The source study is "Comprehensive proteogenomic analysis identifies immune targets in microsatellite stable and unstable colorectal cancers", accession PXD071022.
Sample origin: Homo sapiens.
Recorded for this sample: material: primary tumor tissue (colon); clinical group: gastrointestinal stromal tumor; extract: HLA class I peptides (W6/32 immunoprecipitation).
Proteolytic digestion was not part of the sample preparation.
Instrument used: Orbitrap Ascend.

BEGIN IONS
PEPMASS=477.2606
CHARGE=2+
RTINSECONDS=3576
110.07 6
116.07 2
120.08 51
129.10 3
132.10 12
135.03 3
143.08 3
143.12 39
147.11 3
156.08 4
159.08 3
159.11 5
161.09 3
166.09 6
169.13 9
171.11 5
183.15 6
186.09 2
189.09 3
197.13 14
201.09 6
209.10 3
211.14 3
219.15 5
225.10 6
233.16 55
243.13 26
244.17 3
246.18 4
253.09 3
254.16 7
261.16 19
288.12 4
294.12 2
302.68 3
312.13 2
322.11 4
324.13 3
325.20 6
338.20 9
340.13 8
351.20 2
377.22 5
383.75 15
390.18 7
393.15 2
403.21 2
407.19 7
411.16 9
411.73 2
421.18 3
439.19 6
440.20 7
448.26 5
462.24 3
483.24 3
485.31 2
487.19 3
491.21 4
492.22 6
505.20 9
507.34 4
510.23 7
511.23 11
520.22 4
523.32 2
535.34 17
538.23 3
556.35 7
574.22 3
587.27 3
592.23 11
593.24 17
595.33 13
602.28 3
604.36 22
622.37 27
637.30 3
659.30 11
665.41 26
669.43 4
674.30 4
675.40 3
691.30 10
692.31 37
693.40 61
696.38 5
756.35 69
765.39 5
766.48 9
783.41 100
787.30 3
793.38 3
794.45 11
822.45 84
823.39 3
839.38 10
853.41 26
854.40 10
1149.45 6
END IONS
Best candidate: AVSTFAMVK, probability 99%
Monoisotopic mass: 952.5052 Da; Mass error: +1.5 ppm; Cleavages seen: 7 of 8; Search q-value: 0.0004; Source protein: 7-dehydrocholesterol reductase (DHCR7, Q9UBM7); Residues: 190-198
Annotated peaks:
783.41  y7
120.08  immonium F
143.12  a2
595.33  y5
407.19  int STFA
171.11  b2
377.22  y3
448.26  y4
696.38  y6
765.39  y7-H2O
246.18  y2
147.11  y1
129.10  y1-H2O